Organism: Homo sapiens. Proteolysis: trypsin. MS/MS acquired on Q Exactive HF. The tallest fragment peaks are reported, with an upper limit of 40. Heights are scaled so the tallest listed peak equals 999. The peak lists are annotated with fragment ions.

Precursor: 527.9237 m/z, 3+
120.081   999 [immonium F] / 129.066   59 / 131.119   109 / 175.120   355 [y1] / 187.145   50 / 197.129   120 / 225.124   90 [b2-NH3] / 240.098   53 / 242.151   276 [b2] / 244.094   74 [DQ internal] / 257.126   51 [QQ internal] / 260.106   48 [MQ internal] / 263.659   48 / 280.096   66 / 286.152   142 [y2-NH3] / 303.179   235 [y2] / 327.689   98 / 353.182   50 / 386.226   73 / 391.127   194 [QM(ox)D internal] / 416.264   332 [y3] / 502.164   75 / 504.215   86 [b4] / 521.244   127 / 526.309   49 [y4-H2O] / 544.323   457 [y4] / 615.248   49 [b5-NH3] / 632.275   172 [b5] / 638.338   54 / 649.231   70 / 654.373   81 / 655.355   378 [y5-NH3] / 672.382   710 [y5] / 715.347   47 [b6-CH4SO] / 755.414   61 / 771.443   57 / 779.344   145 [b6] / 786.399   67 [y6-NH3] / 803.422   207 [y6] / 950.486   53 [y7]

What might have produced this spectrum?
IQM(ox)DQFMQQLQR (99%)

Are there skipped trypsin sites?
None were missed.